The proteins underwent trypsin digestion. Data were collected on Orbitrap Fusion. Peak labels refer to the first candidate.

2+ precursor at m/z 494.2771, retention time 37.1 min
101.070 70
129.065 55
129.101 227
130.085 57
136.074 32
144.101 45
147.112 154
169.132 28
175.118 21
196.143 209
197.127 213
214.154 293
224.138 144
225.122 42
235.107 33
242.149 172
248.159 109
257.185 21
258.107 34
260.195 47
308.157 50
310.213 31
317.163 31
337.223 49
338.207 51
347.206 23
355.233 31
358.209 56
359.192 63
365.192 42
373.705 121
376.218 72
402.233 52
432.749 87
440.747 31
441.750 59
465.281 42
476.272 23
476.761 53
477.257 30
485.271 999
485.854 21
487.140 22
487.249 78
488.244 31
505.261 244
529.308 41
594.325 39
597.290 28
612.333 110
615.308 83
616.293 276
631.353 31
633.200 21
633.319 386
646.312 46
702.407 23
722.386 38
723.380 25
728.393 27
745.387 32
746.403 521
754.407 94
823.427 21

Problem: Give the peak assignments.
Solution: y1 +K 147.112, y2 +T 248.159, y3 +Q 376.218, y4 +E 505.261, y5 +Q 633.319, y5++ 317.163, y6 +I 746.403, y6++ 373.705, b2 +QI 242.149, b3 +I 355.233, b5 +QE 612.333, y1-H2O 129.101, y1-NH3 130.085, y3-H2O 358.209, y3-NH3 359.192, y4-H2O 487.249, y5-H2O 615.308, y5-NH3 616.293, y5-H2O++ 308.157, y6-H2O 728.393, y6-NH3++ 365.192, b2-H2O 224.138, b2-NH3 225.122, b3-H2O 337.223, b3-NH3 338.207, b4-H2O 465.281, b5-H2O 594.325, b6-H2O 722.386, b7-H2O 823.427, a1 101.070, a2 214.154, precursor-H2O++ 485.271, QE internal 258.107

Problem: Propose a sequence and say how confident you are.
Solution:
1) QIIQEQTK, 99%